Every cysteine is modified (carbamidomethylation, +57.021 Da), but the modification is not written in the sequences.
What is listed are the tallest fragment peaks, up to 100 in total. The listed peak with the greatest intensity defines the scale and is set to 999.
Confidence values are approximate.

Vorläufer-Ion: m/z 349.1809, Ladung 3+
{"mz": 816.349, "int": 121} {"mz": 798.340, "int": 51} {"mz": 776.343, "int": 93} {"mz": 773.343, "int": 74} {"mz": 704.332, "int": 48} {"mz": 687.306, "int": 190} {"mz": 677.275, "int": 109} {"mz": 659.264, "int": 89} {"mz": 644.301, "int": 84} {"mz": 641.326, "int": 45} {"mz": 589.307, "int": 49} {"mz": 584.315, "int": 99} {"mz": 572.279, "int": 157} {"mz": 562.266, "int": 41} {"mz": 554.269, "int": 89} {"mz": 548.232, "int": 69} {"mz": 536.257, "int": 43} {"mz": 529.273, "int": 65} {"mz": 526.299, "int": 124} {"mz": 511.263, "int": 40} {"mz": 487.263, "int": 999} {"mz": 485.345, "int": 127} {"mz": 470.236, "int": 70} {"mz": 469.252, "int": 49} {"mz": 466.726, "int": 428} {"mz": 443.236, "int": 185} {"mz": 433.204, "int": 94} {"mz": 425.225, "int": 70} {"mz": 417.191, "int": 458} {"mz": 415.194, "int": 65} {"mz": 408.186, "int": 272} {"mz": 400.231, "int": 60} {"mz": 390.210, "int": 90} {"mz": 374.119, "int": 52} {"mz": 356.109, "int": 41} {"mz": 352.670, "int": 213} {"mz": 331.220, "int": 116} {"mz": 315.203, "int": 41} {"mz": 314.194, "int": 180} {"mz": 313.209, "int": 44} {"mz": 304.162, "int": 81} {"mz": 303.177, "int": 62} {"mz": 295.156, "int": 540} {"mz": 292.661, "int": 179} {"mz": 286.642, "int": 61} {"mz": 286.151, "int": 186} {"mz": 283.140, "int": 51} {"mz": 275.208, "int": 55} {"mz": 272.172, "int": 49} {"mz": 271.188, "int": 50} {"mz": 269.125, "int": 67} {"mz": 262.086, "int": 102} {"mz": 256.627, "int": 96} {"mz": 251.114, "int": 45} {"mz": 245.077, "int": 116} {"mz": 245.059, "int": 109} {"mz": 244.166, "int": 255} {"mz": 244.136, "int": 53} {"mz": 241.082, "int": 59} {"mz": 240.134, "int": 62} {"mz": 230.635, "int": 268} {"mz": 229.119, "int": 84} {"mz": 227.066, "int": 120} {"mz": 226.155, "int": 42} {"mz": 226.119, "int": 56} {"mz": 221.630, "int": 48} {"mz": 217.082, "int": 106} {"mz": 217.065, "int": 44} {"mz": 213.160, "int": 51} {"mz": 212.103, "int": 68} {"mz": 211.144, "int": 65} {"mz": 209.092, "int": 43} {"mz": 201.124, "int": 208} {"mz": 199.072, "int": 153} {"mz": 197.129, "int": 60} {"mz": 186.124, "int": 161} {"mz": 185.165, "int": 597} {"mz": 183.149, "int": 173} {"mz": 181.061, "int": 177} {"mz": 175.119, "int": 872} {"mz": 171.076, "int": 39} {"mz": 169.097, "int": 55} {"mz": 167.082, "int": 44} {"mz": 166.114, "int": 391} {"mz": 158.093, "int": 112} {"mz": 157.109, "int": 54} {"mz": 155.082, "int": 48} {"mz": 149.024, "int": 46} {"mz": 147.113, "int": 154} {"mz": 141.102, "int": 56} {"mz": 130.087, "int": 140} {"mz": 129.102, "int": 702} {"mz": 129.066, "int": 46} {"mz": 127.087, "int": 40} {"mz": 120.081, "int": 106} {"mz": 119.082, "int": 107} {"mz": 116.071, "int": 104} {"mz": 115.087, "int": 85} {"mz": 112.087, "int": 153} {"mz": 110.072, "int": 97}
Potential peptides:
1. LVEDEERR	0.99
Modified residues: none
Elemental formula: C42H72N14O17
Calculated monoisotopic mass: 1044.5200 Da
Precursor mass error: +0.8 ppm
Matched intensity: 48%
Bond coverage: 7 of 7
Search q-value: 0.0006
Protein: Cytoplasmic dynein 1 heavy chain 1 (Dync1h1, Q9JHU4)
Protein's organism: Mus musculus
Ions assigned: 175.119 (y1), 185.165 (a2), 295.156 (y4²⁺), 417.191 (y6²⁺), 466.726 (y7²⁺), 166.114 (y2²⁺), 408.186 (y6-H2O²⁺), 230.635 (y3²⁺), 352.670 (y5²⁺), 201.124 (VE-CO internal), 687.306 (y5-NH3), 286.151 (y4-H2O²⁺), 443.236 (y3-NH3), 314.194 (y2-NH3), 572.279 (y4-NH3), 112.087 (imm R-NH3), 816.349 (y6-NH3), 227.066 (ED-H2O internal), 331.220 (y2), 245.077 (ED internal), 158.093 (y1-NH3), 217.082 (ED-CO internal), 229.119 (VE internal), 415.194 (EER internal), 286.642 (y4-NH3²⁺), 157.109 (y1-H2O), 374.119 (EDE internal), 213.160 (b2), 589.307 (y4), 704.332 (y5), 221.630 (y3-H2O²⁺), 313.209 (y2-H2O), 356.109 (EDE-H2O internal)

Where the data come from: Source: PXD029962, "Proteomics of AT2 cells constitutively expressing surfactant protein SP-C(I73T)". Sample from Mus musculus. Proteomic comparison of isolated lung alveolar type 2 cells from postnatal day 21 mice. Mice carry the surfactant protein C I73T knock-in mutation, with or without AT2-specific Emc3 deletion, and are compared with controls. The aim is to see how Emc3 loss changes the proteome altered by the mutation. Conditions of this sample: strain: C57BL/6J; material: isolated lung alveolar type 2 cells; genotype: Sftpc I73T knock-in with Emc3 deletion in AT2 cells (I73T/CreERT;Emc3 flox/flox). Proteins were cut into peptides with trypsin. Fragmentation was carried out by HCD, with Q Exactive HF as the instrument.